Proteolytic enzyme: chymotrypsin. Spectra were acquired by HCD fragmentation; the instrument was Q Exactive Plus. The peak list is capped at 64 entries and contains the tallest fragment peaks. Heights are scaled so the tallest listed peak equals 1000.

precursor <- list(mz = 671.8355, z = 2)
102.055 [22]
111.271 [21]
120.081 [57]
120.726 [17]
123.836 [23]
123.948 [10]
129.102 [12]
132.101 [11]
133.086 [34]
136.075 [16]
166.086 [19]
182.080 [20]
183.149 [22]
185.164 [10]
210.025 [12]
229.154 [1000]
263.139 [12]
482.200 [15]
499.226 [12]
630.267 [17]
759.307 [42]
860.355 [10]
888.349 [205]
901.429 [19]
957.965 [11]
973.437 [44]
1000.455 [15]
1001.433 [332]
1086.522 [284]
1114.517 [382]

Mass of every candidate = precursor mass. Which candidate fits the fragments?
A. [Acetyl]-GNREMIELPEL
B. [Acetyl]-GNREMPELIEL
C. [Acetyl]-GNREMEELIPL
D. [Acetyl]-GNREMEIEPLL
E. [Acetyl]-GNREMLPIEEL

Answer: C, [Acetyl]-GNREMEELIPL. Matches (b and y ions) = 3 for A, 3 for B, 8 for C, 5 for D and 3 for E.

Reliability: confident, 99%
Identified fragments: 102.055 = immonium E; 132.101 = y1; 229.154 = y2; 482.200 = b4-NH3; 499.226 = b4; 630.267 = b5; 759.307 = b6; 860.355 = a7; 888.349 = b7; 973.437 = a8; 1001.433 = b8; 1086.522 = a9; 1114.517 = b9